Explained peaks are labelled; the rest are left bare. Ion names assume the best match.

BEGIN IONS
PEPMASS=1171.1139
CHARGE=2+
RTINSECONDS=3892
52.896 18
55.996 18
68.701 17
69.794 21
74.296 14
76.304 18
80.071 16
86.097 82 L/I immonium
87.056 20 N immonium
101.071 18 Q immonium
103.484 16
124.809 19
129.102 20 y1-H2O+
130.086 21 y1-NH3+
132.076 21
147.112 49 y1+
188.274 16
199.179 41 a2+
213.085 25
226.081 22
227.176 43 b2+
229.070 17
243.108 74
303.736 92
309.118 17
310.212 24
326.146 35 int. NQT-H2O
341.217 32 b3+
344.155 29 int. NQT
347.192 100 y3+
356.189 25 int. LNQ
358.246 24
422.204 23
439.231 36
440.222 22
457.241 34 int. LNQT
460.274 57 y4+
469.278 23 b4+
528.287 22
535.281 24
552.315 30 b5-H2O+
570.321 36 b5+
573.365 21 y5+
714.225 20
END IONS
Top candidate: LLNQTLAETLADPDSGEIIAEK, fairly confident
PTMs: none
Molecular formula: C101H169N25O38
Theoretical neutral mass: 2340.2060 Da
Intensity explained: 53%
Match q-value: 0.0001
Species: Fructobacillus tropaeoli
Observed mass: 2340.213 Da
Stretches of unproven order: L6-E17, A20-E21

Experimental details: Sample from Fructobacillus tropaeoli. Recorded for this sample: strain: CRL 2034; material: cell-free extract; medium: MRSf; time: 24 h growth; extract: size-exclusion chromatography selenium peak fraction, trypsin digest. Digest: trypsin. For these measurements the instrument was Q Exactive HF and fragmentation was done by HCD.